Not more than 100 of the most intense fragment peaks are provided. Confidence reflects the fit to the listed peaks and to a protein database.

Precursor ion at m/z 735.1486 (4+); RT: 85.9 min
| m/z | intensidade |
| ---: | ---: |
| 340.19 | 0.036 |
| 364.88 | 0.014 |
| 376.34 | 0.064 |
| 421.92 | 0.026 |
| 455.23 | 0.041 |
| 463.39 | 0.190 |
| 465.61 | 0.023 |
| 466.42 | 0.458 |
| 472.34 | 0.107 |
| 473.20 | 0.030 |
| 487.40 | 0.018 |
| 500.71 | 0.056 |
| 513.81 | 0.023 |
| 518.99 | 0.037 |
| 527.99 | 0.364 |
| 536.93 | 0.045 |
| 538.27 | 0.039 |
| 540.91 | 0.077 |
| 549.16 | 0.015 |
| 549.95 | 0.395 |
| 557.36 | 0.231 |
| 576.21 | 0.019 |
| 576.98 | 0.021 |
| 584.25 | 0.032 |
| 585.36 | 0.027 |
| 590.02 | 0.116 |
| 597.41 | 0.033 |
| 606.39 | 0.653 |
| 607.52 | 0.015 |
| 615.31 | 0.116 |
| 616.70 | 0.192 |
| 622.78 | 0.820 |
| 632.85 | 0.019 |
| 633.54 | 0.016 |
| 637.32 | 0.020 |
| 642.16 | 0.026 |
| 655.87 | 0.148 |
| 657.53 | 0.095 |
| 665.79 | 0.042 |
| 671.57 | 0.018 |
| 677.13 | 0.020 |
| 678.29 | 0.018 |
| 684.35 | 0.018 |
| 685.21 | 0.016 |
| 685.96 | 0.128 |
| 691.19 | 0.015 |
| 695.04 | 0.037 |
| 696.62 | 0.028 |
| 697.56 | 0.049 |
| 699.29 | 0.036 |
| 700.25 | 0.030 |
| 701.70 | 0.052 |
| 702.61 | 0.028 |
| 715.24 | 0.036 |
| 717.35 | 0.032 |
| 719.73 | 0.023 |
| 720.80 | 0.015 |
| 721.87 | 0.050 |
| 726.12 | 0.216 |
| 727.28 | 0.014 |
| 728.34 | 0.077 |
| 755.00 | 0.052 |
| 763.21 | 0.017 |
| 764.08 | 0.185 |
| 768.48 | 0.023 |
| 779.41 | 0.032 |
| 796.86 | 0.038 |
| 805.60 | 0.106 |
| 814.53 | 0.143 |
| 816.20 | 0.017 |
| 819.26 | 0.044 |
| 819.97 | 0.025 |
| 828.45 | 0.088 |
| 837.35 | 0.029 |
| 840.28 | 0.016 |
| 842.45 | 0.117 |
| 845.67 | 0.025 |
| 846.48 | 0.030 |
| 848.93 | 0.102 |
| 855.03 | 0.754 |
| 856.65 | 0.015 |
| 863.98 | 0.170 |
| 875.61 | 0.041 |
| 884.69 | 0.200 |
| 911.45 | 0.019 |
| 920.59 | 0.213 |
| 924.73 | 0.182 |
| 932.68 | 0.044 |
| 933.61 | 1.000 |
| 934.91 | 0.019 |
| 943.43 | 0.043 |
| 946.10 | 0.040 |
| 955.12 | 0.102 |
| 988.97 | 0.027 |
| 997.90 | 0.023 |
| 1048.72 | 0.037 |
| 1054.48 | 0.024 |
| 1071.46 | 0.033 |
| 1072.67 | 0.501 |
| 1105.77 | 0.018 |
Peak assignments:
376.34,y1
466.42,y4++
472.34,b6++
549.95,y5++
557.36,y6-H3PO4++
606.39,y6++
615.31,b3
622.78,y12+++
655.87,y7++
657.53,y8-H3PO4++
728.34,b4
764.08,y9++ or b11++
805.60,b12-H2O++
814.53,b12++ or a5
828.45,y10++
842.45,b5
855.03,b13-H2O++ or y18-H2O+++
863.98,b13++
884.69,y12-H3PO4++ or y11++
920.59,b14++
924.73,y12-H2O++
933.61,y12++
943.43,b6
955.12,b15-H3PO4++
1048.72,y14++
1072.67,b7
Call: [TMT6plex]-QEQINTEPLEDTVLS[Phospho]PTK[TMT6plex]K[TMT6plex]
How sure: 0.98
PTMs: a TMT 6/10/11-plex tag on the N-terminus, phosphorylation on S15, a TMT 6/10/11-plex tag on K18 and a TMT 6/10/11-plex tag on K19
Theoretical neutral mass: 2936.5716 Da
Precursor mass error: -2.2 ppm
Explained intensity: 68%
Cleavages seen: 11 of 18
From protein: DNA-directed RNA polymerase I subunit RPA34 (POLR1G, O15446)
Species: Homo sapiens
Observed mass: 2936.565 Da
Order not shown by the fragments: Q1-Q3, P8-L9, E10-T12, P16-K18

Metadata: The analysed material came from Homo sapiens. Conditions of this sample: strain: HEK293T; material: cells; extract: phosphopeptide enrichment (Fe-NTA); fraction: 5. Proteolytic enzyme: trypsin. The instrument was Orbitrap Fusion Lumos, and the fragmentation method was CID. Fragment m/z values are accurate only to about 0.5.